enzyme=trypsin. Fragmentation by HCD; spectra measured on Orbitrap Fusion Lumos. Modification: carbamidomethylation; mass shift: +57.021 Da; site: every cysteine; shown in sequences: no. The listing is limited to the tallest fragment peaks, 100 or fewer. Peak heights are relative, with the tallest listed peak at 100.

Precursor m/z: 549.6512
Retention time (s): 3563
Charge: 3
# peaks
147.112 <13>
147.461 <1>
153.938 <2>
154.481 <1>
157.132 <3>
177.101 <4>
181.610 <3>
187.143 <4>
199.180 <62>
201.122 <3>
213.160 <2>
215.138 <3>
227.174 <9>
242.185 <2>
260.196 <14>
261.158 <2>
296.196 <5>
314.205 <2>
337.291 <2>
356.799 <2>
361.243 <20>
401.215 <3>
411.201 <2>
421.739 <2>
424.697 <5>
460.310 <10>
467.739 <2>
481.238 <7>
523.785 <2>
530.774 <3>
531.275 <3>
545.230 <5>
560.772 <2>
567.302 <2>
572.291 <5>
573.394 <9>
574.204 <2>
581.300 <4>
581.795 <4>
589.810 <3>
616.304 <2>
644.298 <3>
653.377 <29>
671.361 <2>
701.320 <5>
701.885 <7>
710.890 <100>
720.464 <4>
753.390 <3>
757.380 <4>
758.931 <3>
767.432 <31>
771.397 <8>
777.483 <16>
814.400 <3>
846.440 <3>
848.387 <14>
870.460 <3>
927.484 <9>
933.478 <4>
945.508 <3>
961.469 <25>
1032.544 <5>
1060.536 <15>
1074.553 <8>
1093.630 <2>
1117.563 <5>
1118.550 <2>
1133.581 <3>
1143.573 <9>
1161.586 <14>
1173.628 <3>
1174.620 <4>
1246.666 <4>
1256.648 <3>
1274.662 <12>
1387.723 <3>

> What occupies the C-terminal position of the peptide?
K (lysine).

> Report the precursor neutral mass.
Take the m/z, subtract 1.00728, multiply what remains by 3, and you get 1645.932 Da.

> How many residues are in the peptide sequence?
15 residues long.

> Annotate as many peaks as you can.
y1 +K 147.112
y2 +I 260.196
y3 +T 361.243
y4 +V 460.310
y5 +L 573.394
y6 +F 720.464
y7 +G 777.483
y12++ 653.377
y13++ +D 710.890
y14++ +I 767.432
b2 +LI 227.174
b7 771.397
b8 +V 870.460
b9 +G 927.484
b10 +F 1074.553
y2-H2O 242.185
y13-H2O++ 701.885
b7-H2O 753.390
a2 199.180
a3 314.205
int TI-CO 187.143
int VT 201.122
int LV 213.160
int TI 215.138
int FL 261.158

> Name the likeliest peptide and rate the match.
LIDGRESVGFLVTIK
Confidence: confident, 99%
Alternatives: none

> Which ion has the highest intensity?
Peak m/z 710.890 -> y13++: the last 13 residues (DGRESVGFLVTIK), charge 2+.

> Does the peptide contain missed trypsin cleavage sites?
Missed cleavages: 1; C-terminal to R5.